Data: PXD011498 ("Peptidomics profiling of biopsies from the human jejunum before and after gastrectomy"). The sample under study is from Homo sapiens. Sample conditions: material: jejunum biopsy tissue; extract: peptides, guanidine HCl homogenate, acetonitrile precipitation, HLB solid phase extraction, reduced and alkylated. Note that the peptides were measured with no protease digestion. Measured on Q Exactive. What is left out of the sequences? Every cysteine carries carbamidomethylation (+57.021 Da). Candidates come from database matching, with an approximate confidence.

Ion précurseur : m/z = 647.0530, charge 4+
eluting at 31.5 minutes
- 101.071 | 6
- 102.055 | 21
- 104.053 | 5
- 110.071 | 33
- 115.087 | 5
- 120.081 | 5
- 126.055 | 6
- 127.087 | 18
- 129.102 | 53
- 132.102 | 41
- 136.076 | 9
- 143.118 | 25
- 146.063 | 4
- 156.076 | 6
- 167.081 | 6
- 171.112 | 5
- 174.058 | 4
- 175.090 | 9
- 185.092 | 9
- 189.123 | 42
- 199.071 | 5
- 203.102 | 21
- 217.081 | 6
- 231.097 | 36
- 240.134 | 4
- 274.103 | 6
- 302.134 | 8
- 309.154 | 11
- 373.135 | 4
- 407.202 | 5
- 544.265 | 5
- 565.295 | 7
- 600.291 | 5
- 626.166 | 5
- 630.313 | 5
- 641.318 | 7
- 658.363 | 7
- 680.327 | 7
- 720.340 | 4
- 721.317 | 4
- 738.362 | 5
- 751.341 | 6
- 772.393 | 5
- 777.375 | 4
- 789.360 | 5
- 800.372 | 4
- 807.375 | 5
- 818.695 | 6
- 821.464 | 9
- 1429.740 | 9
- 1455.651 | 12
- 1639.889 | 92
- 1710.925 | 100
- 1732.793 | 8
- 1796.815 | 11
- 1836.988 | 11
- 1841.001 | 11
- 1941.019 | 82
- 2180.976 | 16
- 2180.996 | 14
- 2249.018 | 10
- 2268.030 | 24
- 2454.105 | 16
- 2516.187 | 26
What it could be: {"AMKEGNQEKIYM[+15.9949]KNDPSAESEGL": "70%", "AM[+15.9949]KEGNQEKIYMKNDPSAESEGL": "15%"}
These differ only in where the modification sits.
Protein match: Corrinoid adenosyltransferase MMAB (MMAB, Q96EY8); Organism: Homo sapiens; Measured neutral mass: 2584.183 Da
Peak assignments, assuming the first:
- 101.071 | 6 (immonium Q)
- 102.055 | 21 (immonium E)
- 104.053 | 5 (immonium M)
- 110.071 | 33 (unassigned)
- 115.087 | 5 (unassigned)
- 120.081 | 5 (unassigned)
- 126.055 | 6 (unassigned)
- 127.087 | 18 (unassigned)
- 129.102 | 53 (unassigned)
- 132.102 | 41 (y1)
- 136.076 | 9 (immonium Y)
- 143.118 | 25 (unassigned)
- 146.063 | 4 (unassigned)
- 156.076 | 6 (unassigned)
- 167.081 | 6 (unassigned)
- 171.112 | 5 (y2-H2O)
- 174.058 | 4 (unassigned)
- 175.090 | 9 (a2)
- 185.092 | 9 (unassigned)
- 189.123 | 42 (y2)
- 199.071 | 5 (unassigned)
- 203.102 | 21 (unassigned)
- 217.081 | 6 (unassigned)
- 231.097 | 36 (unassigned)
- 240.134 | 4 (unassigned)
- 274.103 | 6 (SEG internal)
- 302.134 | 8 (unassigned)
- 309.154 | 11 (unassigned)
- 373.135 | 4 (unassigned)
- 407.202 | 5 (unassigned)
- 544.265 | 5 (unassigned)
- 565.295 | 7 (b10++)
- 600.291 | 5 (unassigned)
- 626.166 | 5 (unassigned)
- 630.313 | 5 (unassigned)
- 641.318 | 7 (unassigned)
- 658.363 | 7 (unassigned)
- 680.327 | 7 (unassigned)
- 720.340 | 4 (b12++)
- 721.317 | 4 (unassigned)
- 738.362 | 5 (unassigned)
- 751.341 | 6 (unassigned)
- 772.393 | 5 (unassigned)
- 777.375 | 4 (unassigned)
- 789.360 | 5 (y8)
- 800.372 | 4 (unassigned)
- 807.375 | 5 (unassigned)
- 818.695 | 6 (b22+++)
- 821.464 | 9 (unassigned)
- 1429.740 | 9 (unassigned)
- 1455.651 | 12 (unassigned)
- 1639.889 | 92 (unassigned)
- 1710.925 | 100 (unassigned)
- 1732.793 | 8 (unassigned)
- 1796.815 | 11 (b15)
- 1836.988 | 11 (unassigned)
- 1841.001 | 11 (unassigned)
- 1941.019 | 82 (unassigned)
- 2180.976 | 16 (unassigned)
- 2180.996 | 14 (b19)
- 2249.018 | 10 (unassigned)
- 2268.030 | 24 (b20)
- 2454.105 | 16 (b22)
- 2516.187 | 26 (unassigned)